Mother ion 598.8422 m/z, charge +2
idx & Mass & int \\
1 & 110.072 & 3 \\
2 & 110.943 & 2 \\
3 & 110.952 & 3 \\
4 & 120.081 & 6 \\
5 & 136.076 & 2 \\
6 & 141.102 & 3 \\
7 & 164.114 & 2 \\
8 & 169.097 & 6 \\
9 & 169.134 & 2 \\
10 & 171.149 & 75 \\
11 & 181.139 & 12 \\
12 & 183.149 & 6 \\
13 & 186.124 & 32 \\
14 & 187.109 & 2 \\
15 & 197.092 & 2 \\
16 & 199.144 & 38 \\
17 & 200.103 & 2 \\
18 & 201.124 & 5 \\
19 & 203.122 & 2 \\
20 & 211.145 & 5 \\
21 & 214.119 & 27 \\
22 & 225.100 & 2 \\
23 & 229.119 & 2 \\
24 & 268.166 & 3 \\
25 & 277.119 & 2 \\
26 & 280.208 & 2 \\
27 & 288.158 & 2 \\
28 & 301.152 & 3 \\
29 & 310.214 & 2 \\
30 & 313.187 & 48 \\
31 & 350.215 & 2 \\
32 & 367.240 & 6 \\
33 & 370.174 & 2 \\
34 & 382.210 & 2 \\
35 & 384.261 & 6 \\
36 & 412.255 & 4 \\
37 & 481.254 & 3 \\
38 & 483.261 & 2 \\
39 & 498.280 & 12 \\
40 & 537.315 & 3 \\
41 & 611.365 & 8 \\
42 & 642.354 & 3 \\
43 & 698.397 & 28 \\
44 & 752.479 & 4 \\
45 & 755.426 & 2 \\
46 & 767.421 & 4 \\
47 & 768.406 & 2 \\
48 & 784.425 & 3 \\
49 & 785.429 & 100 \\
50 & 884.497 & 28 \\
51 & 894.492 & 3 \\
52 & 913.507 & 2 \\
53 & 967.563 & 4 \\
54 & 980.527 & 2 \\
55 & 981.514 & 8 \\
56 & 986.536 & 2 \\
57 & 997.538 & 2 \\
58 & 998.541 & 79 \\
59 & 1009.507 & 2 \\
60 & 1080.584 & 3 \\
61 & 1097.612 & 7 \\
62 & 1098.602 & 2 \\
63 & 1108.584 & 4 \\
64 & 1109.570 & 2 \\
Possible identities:
* VVNVSSIMSVR(+6.02) | 99%
Modified residues: a heavy SILAC label on R11
Molecular formula: C44[13C]6H91N15O16S
Calculated monoisotopic mass: 1195.6690 Da
Precursor error: +0.7 ppm
Explained intensity: 86%
Backbone bonds with an ion: 10 of 10
Source protein: Carbonyl reductase [NADPH] 1 (CBR1, P16152)
Protein positions: 135-145
Taxon: Homo sapiens
Order not fixed by the main ion series: none
Matched peaks:
181.14 y1
280.21 y2
367.24 y3
498.28 y4
611.37 y5
698.40 y6
785.43 y7
884.50 y8
998.54 y9
1097.61 y10
199.14 b2
313.19 b3
412.26 b4
164.11 y1-17
350.22 y3-17
481.25 y4-17
767.42 y7-18
768.41 y7-17
980.53 y9-18
981.51 y9-17
1080.58 y10-17
171.15 a2
384.26 a4
169.10 internal VS-18
186.12 internal VN-28
187.11 internal VS
201.12 internal SI
214.12 internal VN
288.16 internal SSI
301.15 internal NVS

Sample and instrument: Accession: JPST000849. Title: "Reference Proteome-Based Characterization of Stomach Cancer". The sample was prepared from Homo sapiens. Quantitative proteomic characterization of stomach (gastric) cancer cell lines using a SILAC-labelled reference proteome as an internal standard. Several gastric cancer cell lines (SNU-1, SNU-5, SNU-16, MKN-45, MKN-74) were analysed with replicates and peptide fractionation. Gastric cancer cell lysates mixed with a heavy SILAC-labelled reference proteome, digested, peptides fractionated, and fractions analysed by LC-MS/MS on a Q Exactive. Recorded for this sample: strain: SNU-1; material: cells; health: stomach cancer; fraction: fraction 7. Protease used: trypsin. Recorded with HCD fragmentation (instrument: Q Exactive).